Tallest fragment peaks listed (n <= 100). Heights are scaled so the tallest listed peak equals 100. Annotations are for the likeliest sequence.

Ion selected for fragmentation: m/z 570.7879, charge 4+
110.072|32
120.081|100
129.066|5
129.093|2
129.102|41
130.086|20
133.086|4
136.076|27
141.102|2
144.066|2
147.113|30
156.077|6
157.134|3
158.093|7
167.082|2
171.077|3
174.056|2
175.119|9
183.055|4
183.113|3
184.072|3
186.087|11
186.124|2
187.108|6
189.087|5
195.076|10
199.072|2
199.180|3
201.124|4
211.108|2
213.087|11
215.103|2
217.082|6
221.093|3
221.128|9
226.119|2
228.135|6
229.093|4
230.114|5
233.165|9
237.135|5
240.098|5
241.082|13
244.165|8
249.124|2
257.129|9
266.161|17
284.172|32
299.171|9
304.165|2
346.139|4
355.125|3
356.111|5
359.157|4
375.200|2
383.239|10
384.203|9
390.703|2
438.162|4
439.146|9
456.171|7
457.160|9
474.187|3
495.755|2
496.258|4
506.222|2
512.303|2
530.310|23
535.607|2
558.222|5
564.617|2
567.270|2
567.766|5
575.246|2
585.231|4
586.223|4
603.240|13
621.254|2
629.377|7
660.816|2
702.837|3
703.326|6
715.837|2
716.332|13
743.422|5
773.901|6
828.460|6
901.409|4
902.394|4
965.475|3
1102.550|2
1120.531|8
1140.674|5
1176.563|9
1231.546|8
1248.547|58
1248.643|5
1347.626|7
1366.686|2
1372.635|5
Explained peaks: 147.113 (y1 +K) | 284.172 (y2 +H) | 383.239 (y3 +V) | 530.310 (y4 +F) | 629.377 (y5 +V) | 743.422 (y6 +N) | 1120.531 (y9 +DDF) | 1248.643 (y10 +K) | 773.901 (y13^2 +NAI) | 474.187 (b4) | 621.254 (b5 +F) | 129.102 (y1-H2O) | 130.086 (y1-NH3) | 266.161 (y2-H2O) | 1102.550 (y9-H2O) | 240.098 (b2-H2O) | 241.082 (b2-NH3) | 355.125 (b3-H2O) | 356.111 (b3-NH3) | 456.171 (b4-H2O) | 457.160 (b4-NH3) | 603.240 (b5-H2O) | 716.332 (b6-H2O) | 901.409 (b8-H2O) | 902.394 (b8-NH3) | 1372.635 (b12-H2O) | 230.114 (a2) | 158.093 (internal NA-CO) | 186.087 (internal NA) | 189.087 (internal DT-CO) | 199.072 (internal DT-H2O) | 217.082 (internal DT) | 221.128 (internal TF-CO) | 228.135 (internal IN) | 237.135 (internal VH) | 249.124 (internal TF) | 299.171 (internal INA) | 359.157 (internal KDD) | 375.200 (internal FIN) | 384.203 (internal FVH) | 506.222 (internal KDDF) | 110.072 (imm. H) | 120.081 (imm. F)
Possible identities:
1. QEDTFINAIKDDFNVFVHK - 0.99
Mods: none; Elemental formula: C104H154N26O32; Mass error: +0.1 ppm; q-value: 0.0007; Organism: Spodoptera frugiperda; Observed mass: 2279.122 Da

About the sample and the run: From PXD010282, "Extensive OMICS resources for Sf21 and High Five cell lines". Organisms in this study: Spodoptera frugiperda and Trichoplusia ni. Experimental condition: strain: Sf21; material: cells; extract: tryptic peptides, high pH reversed-phase prefractionated; method: MaxQuant Andromeda peak list, HCD FTMS. Protease used: trypsin. Fragment peaks have been charge-reduced to 1+ wherever their charge could be determined.